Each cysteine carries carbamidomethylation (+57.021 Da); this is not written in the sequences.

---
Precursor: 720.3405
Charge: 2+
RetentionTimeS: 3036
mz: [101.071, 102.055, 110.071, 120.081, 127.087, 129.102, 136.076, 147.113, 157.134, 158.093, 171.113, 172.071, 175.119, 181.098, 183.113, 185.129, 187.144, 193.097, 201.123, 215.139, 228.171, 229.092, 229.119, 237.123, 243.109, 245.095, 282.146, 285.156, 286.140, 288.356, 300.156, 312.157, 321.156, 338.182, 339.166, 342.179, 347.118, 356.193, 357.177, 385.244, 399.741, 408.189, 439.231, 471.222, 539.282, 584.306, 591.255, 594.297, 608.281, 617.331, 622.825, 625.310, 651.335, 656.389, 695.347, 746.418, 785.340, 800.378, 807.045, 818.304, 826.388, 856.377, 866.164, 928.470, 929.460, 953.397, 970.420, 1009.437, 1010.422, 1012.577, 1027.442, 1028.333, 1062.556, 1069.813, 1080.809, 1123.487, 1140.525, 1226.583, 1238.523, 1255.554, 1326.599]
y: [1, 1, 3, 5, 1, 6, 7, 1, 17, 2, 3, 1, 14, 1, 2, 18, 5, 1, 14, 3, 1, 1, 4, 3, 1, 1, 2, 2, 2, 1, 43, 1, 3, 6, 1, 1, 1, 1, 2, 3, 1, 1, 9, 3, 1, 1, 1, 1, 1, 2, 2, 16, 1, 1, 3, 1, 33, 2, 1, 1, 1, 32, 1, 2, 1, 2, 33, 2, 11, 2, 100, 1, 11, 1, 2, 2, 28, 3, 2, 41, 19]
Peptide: IADLGNACWTYR
Chance of being right: 99%
Modified residues: only the fixed ones; Molecular formula: C63H94N18O19S; Monoisotopic mass: 1438.6663 Da; Share of listed intensity explained: 83%; Backbone bonds with an ion: 11 of 11; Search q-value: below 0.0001; Precursor neutral mass: 1438.666 Da; Stretches of unproven order: none
Interpreted peaks: 175.119 is y1 | 338.182 is y2 | 439.231 is y3 | 625.310 is y4 | 785.340 is y5 | 856.377 is y6 | 970.420 is y7 | 1027.442 is y8 | 1140.525 is y9 | 1255.554 is y10 | 1326.599 is y11 | 185.129 is b2 | 300.156 is b3 | 584.306 is b6 | 158.093 is y1-NH3 | 321.156 is y2-NH3 | 608.281 is y4-NH3 | 953.397 is y7-NH3 | 1009.437 is y8-H2O | 1010.422 is y8-NH3 | 1238.523 is y10-NH3 | 282.146 is b3-H2O | 157.134 is a2 | 171.113 is internal LG | 172.071 is internal GN | 201.123 is internal DL-CO | 229.119 is internal DL | 243.109 is internal GNA | 285.156 is internal LGN | 286.140 is internal DLG | 347.118 is internal CW | 356.193 is internal LGNA | 357.177 is internal ADLG | 136.076 is immonium Y

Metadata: The sample derives from Schistosoma mansoni. The proteins underwent trypsin digestion.